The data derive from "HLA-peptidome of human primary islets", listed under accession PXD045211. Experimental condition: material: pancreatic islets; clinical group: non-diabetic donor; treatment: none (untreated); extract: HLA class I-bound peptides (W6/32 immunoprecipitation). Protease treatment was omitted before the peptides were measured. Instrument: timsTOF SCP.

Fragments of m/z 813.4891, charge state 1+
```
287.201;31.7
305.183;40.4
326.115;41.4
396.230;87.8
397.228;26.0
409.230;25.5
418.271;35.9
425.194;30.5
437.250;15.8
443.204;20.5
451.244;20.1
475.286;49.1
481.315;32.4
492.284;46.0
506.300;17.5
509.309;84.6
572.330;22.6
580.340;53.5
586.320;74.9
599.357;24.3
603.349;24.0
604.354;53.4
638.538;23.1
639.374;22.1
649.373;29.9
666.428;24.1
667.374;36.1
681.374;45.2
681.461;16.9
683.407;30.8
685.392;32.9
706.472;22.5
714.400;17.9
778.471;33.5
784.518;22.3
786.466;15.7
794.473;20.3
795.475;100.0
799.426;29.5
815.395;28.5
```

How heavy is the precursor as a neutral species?
Multiplying (m/z − 1.00728) by 1 gives a neutral mass of 812.482 Da.

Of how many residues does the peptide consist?
The peptide is 8 residues long.

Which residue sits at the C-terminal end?
K, that is, lysine.

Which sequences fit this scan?
#1 PIQGLASK (99%)

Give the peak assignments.
- 305.183: y3
- 396.230: b4
- 397.228: b4 M+1
- 418.271: y4
- 475.286: y5
- 481.315: a5
- 492.284: b5-NH3
- 509.309: b5
- 580.340: b6
- 586.320: y6-NH3
- 603.349: y6
- 649.373: b7-H2O
- 667.374: b7
- 795.475: parent-H2O

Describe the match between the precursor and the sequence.
The theoretical value, m/z 813.4829, yields a relative error of +7.6 ppm.

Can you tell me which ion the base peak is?
The peak at m/z 795.475 is parent-H2O: the whole peptide after loss of water.

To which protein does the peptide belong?
Cytochrome c oxidase subunit 4 isoform 1, mitochondrial (COX4I1, P13073), residues 152 to 159.

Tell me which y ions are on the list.
y3, y4, y5 and y6.